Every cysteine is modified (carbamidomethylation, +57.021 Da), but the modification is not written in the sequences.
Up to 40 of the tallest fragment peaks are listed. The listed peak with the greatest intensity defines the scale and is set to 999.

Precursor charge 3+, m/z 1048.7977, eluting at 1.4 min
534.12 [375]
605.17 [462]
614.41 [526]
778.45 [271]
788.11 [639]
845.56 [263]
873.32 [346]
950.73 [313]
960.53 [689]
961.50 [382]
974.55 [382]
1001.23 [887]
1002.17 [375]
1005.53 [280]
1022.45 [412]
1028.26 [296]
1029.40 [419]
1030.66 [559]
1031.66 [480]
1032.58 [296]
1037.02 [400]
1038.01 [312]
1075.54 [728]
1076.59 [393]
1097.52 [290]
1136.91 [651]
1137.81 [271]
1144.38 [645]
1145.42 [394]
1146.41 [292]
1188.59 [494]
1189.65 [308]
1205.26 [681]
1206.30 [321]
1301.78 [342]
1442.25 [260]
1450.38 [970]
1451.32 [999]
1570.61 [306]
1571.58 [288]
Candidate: CMQ[Ammonia-loss]MAMHGVDTPIDYLNSHGTSTPVGDVK (confidence 35%)
Assignments: 534.12 -> b4+; 605.17 -> b5+; 614.41 -> y6+; 788.11 -> y15++; 845.56 -> y16++; 873.32 -> b7+; 950.73 -> y18++; 960.53 -> y10+; 961.50 -> y10+ M+1; 1001.23 -> y19++; 1029.40 -> b9+; 1097.52 -> y11+; 1136.91 -> y22++; 1144.38 -> b10+; 1145.42 -> b10+ M+1; 1205.26 -> y23++; 1450.38 -> b27++; 1570.61 -> b14+; 1571.58 -> b14+ M+1

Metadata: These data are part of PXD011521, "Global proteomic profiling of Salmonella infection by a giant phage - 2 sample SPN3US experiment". Digested with trypsin. The spectra were recorded on LTQ Orbitrap Velos. Low-resolution MS/MS; allow 0.5 m/z on fragment masses.